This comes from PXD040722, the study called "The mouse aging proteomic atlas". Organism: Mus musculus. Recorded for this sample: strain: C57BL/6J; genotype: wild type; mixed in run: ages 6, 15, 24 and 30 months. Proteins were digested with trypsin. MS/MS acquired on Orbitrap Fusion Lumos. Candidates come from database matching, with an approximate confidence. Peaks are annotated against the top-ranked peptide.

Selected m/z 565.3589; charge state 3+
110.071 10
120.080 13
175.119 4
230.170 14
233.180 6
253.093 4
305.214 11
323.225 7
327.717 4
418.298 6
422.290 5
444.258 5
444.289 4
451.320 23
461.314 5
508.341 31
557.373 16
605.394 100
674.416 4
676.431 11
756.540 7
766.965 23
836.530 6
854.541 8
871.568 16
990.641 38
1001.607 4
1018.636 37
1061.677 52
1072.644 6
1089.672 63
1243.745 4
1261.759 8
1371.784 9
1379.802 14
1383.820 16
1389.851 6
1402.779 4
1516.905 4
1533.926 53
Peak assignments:
605.394 → y3
1089.672 → b7
1061.677 → a7
990.641 → a6
1018.636 → b6
508.341 → y2
451.320 → y1
871.568 → b5
557.373 → b2-17
120.080 → immonium F
305.214 → cleaved tag
676.431 → y4
854.541 → b5-17
1072.644 → b7-17
461.314 → b1
327.717 → b3-17^2
1001.607 → b6-17
1243.745 → b9
First choice: [TMTpro]-RLPLSFAPGK[TMTpro]
Probability correct: 99%
Runners-up: n/a
PTMs: a TMTpro tag on the N-terminus and a TMTpro tag on K10; Formula: C67[13C]14H134N16[15N]4O18; Precursor mass error: +0.7 ppm; Backbone bonds with an ion: 6 of 9; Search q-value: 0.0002; Order not fixed by the main ion series: L2-S5